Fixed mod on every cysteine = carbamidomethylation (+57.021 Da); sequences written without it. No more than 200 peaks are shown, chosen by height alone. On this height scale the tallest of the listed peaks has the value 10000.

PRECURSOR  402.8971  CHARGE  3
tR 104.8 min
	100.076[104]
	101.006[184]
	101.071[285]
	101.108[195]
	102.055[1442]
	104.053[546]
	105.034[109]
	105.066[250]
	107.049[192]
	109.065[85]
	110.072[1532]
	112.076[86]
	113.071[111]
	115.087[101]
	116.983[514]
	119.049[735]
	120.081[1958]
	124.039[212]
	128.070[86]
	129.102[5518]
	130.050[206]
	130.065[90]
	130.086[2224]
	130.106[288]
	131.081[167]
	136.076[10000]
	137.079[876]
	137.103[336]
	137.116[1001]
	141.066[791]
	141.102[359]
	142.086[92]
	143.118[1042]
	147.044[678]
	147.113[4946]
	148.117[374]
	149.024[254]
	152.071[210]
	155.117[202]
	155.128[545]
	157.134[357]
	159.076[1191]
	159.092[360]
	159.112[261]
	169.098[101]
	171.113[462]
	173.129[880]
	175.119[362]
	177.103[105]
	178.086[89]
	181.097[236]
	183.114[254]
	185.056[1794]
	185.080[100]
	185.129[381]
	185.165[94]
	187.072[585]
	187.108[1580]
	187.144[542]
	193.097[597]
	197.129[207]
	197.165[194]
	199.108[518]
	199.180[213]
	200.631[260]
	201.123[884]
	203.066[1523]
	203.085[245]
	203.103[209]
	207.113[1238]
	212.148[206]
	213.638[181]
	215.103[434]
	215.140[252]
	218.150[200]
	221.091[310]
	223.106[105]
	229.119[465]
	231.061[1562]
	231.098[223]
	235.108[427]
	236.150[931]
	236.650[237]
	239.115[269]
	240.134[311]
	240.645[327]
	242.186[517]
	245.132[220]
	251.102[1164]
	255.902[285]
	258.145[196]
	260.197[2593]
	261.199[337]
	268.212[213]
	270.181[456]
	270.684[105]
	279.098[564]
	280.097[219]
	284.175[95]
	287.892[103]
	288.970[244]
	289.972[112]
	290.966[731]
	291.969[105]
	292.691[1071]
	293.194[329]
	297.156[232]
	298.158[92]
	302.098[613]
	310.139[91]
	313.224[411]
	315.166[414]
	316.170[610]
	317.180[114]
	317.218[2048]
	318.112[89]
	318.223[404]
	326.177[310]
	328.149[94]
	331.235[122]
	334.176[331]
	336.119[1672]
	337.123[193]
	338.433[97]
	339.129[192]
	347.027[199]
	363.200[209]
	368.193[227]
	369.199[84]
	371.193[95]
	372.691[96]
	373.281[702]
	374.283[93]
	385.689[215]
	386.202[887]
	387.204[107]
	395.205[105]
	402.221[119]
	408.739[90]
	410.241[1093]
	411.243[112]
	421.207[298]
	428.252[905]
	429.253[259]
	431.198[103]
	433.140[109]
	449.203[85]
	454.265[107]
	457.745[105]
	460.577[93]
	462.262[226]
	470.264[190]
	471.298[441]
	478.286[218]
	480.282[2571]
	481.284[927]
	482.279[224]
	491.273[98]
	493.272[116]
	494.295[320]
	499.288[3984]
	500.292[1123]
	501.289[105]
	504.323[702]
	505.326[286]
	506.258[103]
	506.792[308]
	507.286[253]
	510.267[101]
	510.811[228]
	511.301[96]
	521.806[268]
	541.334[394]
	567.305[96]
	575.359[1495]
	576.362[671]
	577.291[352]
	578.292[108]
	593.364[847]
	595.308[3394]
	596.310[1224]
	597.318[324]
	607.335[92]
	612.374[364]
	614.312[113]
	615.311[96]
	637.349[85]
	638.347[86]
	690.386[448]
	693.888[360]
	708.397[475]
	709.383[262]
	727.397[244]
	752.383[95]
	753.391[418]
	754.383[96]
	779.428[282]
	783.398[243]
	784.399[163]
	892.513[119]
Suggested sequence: GEKLAIDYGIK (prob. 65%) or GEKLALDYGIK (prob. 35%)
Fragment ions (best match):
- 147.113: y1
- 260.197: y2
- 317.218: y3
- 159.112: y3++
- 480.282: y4
- 240.645: y4++
- 595.308: y5
- 708.397: y6
- 779.428: y7
- 892.513: y8
- 510.811: y9++
- 187.072: b2
- 315.166: b3
- 428.252: b4
- 499.288: b5
- 612.374: b6
- 727.397: b7
- 129.102: y1-H2O
- 130.086: y1-NH3
- 242.186: y2-H2O
- 577.291: y5-H2O
- 690.386: y6-H2O
- 297.156: b3-H2O
- 410.241: b4-H2O
- 709.383: b7-H2O
- 159.076: a2
- 143.118: int GI-CO
- 157.134: int LA-CO
- 171.113: int GI
- 185.129: int LA
- 193.097: int YG-CO
- 201.123: int ID-CO
- 221.091: int YG
- 229.119: int ID
- 240.134: int EK-H2O
- 251.102: int DY-CO
- 258.145: int EK
- 279.098: int DY
- 313.224: int KLA
- 334.176: int YGI
- 336.119: int DYG
- 449.203: int IDYG
- 101.108: Imm-K
- 102.055: Imm-E
- 136.076: Imm-Y
- 137.079: Imm-Y isotope
- 148.117: y1 isotope
- 261.199: y2 isotope
- 298.158: b3-H2O isotope
- 318.223: y3 isotope
- 337.123: int DYG isotope
- 411.243: b4-H2O isotope
- 429.253: b4 isotope
- 481.284: y4 isotope
- 500.292: b5 isotope
- 578.292: y5-H2O isotope
- 596.310: y5 isotope
- 597.318: y5 2nd isotope

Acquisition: The sample derives from Homo sapiens. Sample conditions: material: breast tumour tissue (FFPE) spiked with super-SILAC mix. Digestion protease: trypsin. Fragmentation = HCD.